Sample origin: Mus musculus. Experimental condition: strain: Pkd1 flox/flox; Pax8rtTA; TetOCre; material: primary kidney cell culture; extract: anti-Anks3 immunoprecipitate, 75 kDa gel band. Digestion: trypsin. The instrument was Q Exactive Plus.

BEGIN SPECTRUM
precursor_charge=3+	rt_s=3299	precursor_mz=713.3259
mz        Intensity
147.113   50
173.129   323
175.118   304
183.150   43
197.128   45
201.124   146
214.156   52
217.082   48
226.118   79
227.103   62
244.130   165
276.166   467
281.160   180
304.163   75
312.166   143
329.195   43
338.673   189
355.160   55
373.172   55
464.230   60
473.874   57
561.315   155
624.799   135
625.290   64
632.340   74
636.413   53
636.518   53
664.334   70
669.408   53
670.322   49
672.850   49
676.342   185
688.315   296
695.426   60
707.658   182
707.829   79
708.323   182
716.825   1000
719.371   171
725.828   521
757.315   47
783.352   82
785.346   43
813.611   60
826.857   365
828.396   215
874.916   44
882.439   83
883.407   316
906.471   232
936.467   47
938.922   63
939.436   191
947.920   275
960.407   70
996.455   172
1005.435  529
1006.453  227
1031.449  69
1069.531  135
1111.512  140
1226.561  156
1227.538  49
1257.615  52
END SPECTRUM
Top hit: KDELSDW[+15.9949]SLAGEDDRETR, fairly high
Calculated monoisotopic mass: 2136.9560 Da
Precursor mass error: -0.0 ppm
Share of listed intensity explained: 64%
Cleavages seen: 11 of 17
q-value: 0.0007
Taxon: Mus musculus
Residues the ladder does not order: S8-D13, R15-E16
Marked peaks: 716.825 (y_12-H2O^2), 1005.435 (y_17^2), 725.828 (y_12^2), 276.166 (y_2), 826.857 (y_14^2), 173.129 (internal LS-CO), 883.407 (y_15^2), 175.118 (y_1), 688.315 (b_6), 947.920 (y_16^2), 338.673 (y_5^2), 676.342 (y_5), 707.658 (parent-NH3^3), 281.160 (y_4^2), 244.130 (b_2), 561.315 (y_4), 201.124 (internal LS), 624.799 (y_11^2), 783.352 (y_13^2), 226.118 (b_2-H2O), 960.407 (b_8-NH3), 1031.449 (y_9-NH3), 938.922 (y_16-H2O^2), 227.103 (b_2-NH3), 355.160 (b_3-H2O), 373.172 (b_3)